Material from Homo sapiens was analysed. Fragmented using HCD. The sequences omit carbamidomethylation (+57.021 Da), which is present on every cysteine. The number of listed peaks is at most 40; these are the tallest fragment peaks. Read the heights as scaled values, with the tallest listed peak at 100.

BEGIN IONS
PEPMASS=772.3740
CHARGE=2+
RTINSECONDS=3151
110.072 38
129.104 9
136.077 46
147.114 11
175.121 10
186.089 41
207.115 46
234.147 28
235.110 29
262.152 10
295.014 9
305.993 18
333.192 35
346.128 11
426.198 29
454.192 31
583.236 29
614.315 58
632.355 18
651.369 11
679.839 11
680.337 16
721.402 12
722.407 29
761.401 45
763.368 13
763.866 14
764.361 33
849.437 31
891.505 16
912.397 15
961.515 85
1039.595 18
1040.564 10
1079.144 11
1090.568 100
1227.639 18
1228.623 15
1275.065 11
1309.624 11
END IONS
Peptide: ANMHESLEWLASR, 0.99
Chemical formula: C66H102N20O21S
Calculated monoisotopic mass: 1542.7249 Da
Cleavages seen: 9 of 12
Protein match: Exocyst complex component 4 (EXOC4, Q96A65)
Protein positions: 711-723
Species: Homo sapiens
Order not fixed by the main ion series: A1-N2, S6-L7, W9-L10
Fragment assignments:
  110.072 immonium H
  175.121 y(1)
  186.089 b(2)
  262.152 y(2)
  333.192 y(3)
  426.198 a(4)
  454.192 b(4)
  583.236 b(5)
  614.315 y(10)++
  632.355 y(5)
  679.839 y(11)++
  680.337 y(11)++ isotope
  761.401 y(6)
  763.368 prec-H2O++
  763.866 prec-NH3++
  912.397 b(8)
  961.515 y(8)
  1090.568 y(9)